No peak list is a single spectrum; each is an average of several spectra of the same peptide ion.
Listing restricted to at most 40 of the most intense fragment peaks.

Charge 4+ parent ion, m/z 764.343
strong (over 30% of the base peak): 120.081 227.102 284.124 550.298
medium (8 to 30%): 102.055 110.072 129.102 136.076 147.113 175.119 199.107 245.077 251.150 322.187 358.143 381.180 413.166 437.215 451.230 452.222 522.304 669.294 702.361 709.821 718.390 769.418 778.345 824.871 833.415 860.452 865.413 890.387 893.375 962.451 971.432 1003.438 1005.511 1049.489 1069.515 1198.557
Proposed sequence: IHAEVPADESPEMTEGYEGFYHLASM(+15.99)K 0.99
Modifications: oxidation on M26 | Molecular formula: C134H196N32O46S2 | Matched intensity: 90% | Backbone bonds with an ion: 17 of 26 | Order not shown by the fragments: I1-H2, P6-A7, P11-E12, T14-E15, G16-Y17, G19-Y21, H22-L23, S25-M26
Ion assignments:
* 550.30 = b5+
* 227.10 = int PE
* 120.08 = Imm-F
* 284.12 = int PAD
* 669.29 = y17+++
* 251.15 = b2+
* 451.23 = b4+
* 1003.44 = y17++
* 136.08 = Imm-Y
* 102.06 = Imm-E
* 199.11 = int PE-CO
* 833.42 = b8+
* 110.07 = Imm-H
* 129.10 = y1-H2O+
* 890.39 = y15++
* 245.08 = int DE
* 1049.49 = b10+
* 522.30 = a5+
* 452.22 = y4+
* 962.45 = b9+
* 824.87 = y14++
* 437.22 = int HAEV
* 147.11 = y1+
* 709.82 = y12++
* 718.39 = b7+
* 1069.52 = y9+
* 381.18 = y3+
* 322.19 = b3+
* 702.36 = y6+
* 358.14 = int PEM
* 413.17 = int PADE
* 971.43 = y17-CH4SO++
* 1005.51 = y9-CH4SO+
* 1198.56 = y10+

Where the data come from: The specimen is from Escherichia coli. Fragmented using HCD.